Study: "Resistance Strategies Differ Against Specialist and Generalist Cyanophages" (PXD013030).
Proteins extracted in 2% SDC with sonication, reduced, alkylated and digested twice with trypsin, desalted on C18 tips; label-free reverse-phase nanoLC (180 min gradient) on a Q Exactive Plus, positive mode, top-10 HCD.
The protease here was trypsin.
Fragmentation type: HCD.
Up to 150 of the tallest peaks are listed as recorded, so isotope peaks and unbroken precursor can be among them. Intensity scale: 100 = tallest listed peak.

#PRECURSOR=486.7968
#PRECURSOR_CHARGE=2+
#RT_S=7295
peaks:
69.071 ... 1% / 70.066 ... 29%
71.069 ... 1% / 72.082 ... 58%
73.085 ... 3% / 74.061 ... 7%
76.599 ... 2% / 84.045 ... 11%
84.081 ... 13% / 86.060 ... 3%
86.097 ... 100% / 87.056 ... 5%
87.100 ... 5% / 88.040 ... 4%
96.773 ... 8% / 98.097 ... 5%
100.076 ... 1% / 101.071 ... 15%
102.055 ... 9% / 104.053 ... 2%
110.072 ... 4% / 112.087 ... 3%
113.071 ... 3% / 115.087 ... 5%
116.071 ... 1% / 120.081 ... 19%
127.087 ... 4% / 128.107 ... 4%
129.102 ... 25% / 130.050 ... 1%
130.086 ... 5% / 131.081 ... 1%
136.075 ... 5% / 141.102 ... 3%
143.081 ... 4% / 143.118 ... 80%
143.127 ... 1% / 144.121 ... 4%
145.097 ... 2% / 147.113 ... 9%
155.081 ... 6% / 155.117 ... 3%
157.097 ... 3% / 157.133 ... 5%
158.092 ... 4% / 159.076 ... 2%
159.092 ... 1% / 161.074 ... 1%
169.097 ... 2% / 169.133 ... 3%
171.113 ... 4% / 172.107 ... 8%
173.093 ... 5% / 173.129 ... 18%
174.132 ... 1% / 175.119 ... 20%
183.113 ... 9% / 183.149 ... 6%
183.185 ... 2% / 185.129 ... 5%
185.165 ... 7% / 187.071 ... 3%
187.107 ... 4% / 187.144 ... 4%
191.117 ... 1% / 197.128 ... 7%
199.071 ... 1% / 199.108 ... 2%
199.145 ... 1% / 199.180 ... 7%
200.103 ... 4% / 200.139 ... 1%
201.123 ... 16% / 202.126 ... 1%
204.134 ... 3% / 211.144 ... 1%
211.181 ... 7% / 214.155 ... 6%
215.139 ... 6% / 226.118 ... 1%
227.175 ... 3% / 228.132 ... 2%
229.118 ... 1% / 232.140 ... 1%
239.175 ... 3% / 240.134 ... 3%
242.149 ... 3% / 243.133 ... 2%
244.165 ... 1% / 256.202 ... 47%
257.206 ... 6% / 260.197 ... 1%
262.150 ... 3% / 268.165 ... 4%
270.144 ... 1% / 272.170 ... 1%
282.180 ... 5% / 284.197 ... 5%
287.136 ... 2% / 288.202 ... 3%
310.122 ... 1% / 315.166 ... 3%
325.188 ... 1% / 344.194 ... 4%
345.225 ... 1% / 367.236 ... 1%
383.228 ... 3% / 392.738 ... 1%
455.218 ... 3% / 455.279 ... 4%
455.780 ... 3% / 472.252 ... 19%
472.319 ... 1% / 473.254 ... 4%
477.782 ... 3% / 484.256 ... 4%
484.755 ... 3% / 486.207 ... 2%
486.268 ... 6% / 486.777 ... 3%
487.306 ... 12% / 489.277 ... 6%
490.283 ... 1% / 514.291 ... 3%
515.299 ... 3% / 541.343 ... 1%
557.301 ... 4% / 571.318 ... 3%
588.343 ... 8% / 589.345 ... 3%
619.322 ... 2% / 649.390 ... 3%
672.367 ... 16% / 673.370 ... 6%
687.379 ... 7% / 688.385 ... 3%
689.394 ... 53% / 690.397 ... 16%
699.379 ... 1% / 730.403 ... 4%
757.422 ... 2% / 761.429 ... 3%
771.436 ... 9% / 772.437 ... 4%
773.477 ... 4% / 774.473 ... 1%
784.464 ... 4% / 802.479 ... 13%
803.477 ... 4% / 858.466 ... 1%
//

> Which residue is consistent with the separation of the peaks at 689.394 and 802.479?
The gap equals 113.085 and corresponds to leucine or isoleucine (L/I), which has a residue mass of 113.084.

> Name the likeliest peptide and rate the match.
(cam)-LLTVNLSR, probability 90%

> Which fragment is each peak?
Imm-V	72.082
Imm-V iso1	73.085
Imm-T	74.061
Imm-L/I	86.097
Imm-N	87.056
Imm-L/I iso1	87.100
Imm-R-NH3	112.087
a1	143.118
a1 iso1	144.121
y1-NH3	158.092
b1	171.113
internal-TV-CO	173.129
internal-TV-CO iso1	174.132
y1	175.119
internal-TV-H2O	183.113
internal-LT-CO	187.144
internal-LT-H2O	197.128
internal-NL-CO	200.139
internal-TV	201.123
internal-TV iso1	202.126
internal-LT	215.139
internal-NL	228.132
a2	256.202
a2 iso1	257.206
y2	262.150
b2	284.197
internal-TVN	315.166
b3-H2O	367.236
y7-H2O²⁺	392.738
y4-NH3	472.252
y4-NH3 iso1	473.254
y4	489.277
y4 iso1	490.283
y5-NH3	571.318
y5	588.343
y5 iso1	589.345
y6-NH3	672.367
y6-NH3 iso1	673.370
y6	689.394
y6 iso1	690.397
y7-H2O	784.464
y7	802.479
y7 iso1	803.477

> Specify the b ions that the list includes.
b1 and b2.

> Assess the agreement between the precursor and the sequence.
Calculation gives m/z 486.7955, hence an error of +2.7 ppm.